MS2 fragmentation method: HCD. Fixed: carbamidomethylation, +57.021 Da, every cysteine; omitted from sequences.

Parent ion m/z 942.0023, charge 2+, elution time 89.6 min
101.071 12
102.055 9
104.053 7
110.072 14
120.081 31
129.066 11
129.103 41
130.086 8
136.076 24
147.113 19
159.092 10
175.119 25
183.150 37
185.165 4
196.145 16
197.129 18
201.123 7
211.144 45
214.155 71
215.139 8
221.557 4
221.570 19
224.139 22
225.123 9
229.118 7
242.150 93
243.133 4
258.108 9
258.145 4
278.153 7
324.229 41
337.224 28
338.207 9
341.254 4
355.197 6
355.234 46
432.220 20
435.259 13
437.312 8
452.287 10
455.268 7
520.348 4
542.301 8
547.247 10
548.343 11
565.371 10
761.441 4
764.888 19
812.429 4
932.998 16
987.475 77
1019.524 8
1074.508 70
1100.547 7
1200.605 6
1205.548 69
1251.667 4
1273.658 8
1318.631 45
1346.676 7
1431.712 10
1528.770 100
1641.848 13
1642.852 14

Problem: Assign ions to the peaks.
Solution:
175.12 y1
432.22 y3
547.25 y4
987.48 y8
1074.51 y9
1205.55 y10
1318.63 y11
1431.71 y12
1528.77 y13
764.89 y13 2+
1641.85 y14
242.15 b2
355.23 b3
452.29 b4
565.37 b5
812.43 y14-H2O 2+
224.14 b2-H2O
225.12 b2-NH3
337.22 b3-H2O
338.21 b3-NH3
435.26 b4-NH3
548.34 b5-NH3
101.07 a1
214.16 a2
933.00 precursor-H2O 2+
183.15 int. LP-CO
197.13 int. TL-H2O
211.14 int. LP
215.14 int. TL
243.13 int. LE
258.11 int. QE
324.23 int. ILP
437.31 int. ILPL
455.27 int. PLLM
542.30 int. PLLMS
102.06 immonium E
104.05 immonium M
1642.85 y14 isotope

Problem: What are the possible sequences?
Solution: {"QILPLLMSPTLEDQER": "99%"}